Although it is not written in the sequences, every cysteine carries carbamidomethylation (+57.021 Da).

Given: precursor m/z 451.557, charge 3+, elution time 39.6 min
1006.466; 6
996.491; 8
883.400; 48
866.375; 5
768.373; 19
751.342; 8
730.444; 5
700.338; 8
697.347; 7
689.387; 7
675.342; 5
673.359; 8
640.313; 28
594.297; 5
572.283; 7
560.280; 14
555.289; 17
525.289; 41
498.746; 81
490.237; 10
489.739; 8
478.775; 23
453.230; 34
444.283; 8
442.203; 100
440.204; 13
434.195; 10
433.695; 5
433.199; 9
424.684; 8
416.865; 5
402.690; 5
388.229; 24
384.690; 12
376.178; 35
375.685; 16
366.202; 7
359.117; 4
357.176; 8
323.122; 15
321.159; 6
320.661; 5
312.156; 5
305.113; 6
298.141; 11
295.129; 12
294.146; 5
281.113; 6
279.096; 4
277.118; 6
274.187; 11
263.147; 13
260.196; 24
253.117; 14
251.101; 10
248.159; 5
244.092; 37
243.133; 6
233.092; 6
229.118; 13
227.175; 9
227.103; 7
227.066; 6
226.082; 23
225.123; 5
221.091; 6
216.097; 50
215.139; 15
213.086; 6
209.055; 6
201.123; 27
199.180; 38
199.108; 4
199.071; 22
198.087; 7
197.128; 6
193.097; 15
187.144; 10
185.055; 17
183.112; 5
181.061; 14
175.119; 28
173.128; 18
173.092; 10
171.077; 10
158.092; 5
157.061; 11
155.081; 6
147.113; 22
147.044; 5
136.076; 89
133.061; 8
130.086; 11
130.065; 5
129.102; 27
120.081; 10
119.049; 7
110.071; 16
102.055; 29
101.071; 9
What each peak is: 175.119 y_1 +R, 274.187 y_2 +V, 388.229 y_3 +N, 525.289 y_4 +H, 263.147 y_4(2+), 640.313 y_5 +D, 320.661 y_5(2+), 768.373 y_6 +Q, 384.690 y_6(2+), 883.400 y_7 +D, 442.203 y_7(2+), 996.491 y_8 +I, 498.746 y_8(2+), 555.289 y_9(2+) +L, 244.092 b_2 +NE, 357.176 b_3 +L, 158.092 y_1-NH3, 751.342 y_6-NH3, 375.685 y_6-H2O(2+), 376.178 y_6-NH3(2+), 866.375 y_7-NH3, 433.199 y_7-H2O(2+), 433.695 y_7-NH3(2+), 489.739 y_8-H2O(2+), 490.237 y_8-NH3(2+), 226.082 b_2-H2O, 227.066 b_2-NH3, 453.230 b_4-NH3, 216.097 a_2, 199.180 LI-CO internal, 201.123 ID-CO internal, 215.139 EL-CO internal, 225.123 EL-H2O internal, 227.175 LI internal, 229.118 ID internal, 243.133 EL internal, 359.117 DQD internal, 101.071 immonium Q, 102.055 immonium E, 110.071 immonium H
Assignment: NELIDQDHNVR (0.99)
Molecular formula: C55H89N19O21; Explained intensity: 57%; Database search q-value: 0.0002; Precursor neutral mass: 1351.649 Da; Residues whose order the peaks leave open: N1-E2

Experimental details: enzyme=trypsin. The measurements used Q Exactive HF as the mass spectrometer and HCD for fragmentation.